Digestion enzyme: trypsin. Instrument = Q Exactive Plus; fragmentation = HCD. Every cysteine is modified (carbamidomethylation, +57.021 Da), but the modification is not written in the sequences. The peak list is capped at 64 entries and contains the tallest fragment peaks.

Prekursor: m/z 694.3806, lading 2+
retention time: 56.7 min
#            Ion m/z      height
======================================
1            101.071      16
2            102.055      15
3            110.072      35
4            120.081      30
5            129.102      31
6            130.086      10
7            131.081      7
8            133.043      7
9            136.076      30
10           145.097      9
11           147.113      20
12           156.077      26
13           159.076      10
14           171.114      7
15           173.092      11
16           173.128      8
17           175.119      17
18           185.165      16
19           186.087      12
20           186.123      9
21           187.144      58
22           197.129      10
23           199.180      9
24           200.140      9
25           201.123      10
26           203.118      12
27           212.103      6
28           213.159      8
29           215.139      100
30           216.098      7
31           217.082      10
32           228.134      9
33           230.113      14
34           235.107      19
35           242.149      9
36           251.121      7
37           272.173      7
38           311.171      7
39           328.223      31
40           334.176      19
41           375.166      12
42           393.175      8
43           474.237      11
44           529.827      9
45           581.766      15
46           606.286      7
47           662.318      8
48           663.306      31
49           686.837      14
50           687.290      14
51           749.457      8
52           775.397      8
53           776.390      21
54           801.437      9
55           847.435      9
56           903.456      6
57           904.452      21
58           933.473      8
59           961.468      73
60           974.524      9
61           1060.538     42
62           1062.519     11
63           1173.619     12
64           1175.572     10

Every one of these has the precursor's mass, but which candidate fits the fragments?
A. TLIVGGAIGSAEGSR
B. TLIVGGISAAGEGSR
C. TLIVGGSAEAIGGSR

TLIVGGAIGSAEGSR, choice A.

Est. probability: 0.99
Marked peaks: y1 +R (175.119); y6 (606.286); y7 +G (663.306); y8 +I (776.390); y9 +A (847.435); y10 +G (904.452); y11 +G (961.468); y12 +V (1060.538); y13 +I (1173.619); b2 +TL (215.139); b3 +I (328.223); b2-H2O (197.129); a2 (187.144); internal SA-CO (131.081); internal SA (159.076); internal IG (171.114); internal IV-CO (185.165); internal GGA (186.087); internal IV (213.159); internal GSA (216.098); internal GAI (242.149); Imm-E (102.055)